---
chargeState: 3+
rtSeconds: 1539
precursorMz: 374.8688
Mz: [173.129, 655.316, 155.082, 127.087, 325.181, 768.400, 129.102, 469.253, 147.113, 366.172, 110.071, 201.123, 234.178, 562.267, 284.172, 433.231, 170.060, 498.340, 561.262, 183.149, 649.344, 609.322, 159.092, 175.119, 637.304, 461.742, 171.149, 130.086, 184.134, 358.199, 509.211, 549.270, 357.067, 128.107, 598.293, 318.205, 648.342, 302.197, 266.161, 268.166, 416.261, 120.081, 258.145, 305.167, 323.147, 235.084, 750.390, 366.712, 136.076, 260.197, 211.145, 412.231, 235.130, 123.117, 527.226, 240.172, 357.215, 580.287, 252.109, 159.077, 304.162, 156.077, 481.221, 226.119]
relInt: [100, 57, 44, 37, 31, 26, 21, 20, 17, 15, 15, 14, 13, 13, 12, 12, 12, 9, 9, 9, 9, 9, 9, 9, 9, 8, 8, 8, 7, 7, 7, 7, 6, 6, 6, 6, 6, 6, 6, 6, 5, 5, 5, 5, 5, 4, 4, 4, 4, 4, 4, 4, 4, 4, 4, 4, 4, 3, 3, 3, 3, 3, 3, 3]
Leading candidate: TVGPLGEGGAHK
Reliability: 99%
Calculated monoisotopic mass: 1121.5829 Da
Precursor mass error: +1.5 ppm
Intensity explained: 59%
Bonds covered: 8 of 11
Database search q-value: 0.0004
Peptide ends: one end was not made by the enzyme
Interpreted peaks:
m/z 110.071: imm(H)
m/z 127.087: int(GP-28)
m/z 129.102: y1-18
m/z 130.086: y1-17
m/z 147.113: y1
m/z 155.082: int(GP)
m/z 173.129: a2
m/z 183.149: int(PL-28)
m/z 201.123: b2
m/z 211.145: int(PL)
m/z 235.130: y5^2
m/z 258.145: b3
m/z 266.161: y2-18
m/z 268.166: int(GPL)
m/z 284.172: y2
m/z 323.147: int(GGAH)
m/z 412.231: y4
m/z 433.231: y9^2
m/z 461.742: y10^2
m/z 469.253: y5
m/z 580.287: y6-18
m/z 598.293: y6
m/z 637.304: y7-18
m/z 655.316: y7

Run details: Sample species: Danio rerio. Recorded for this sample: material: gut; genotype: wild type. enzyme=trypsin. Fragmentation was carried out by HCD, with Orbitrap Exploris 480 as the instrument.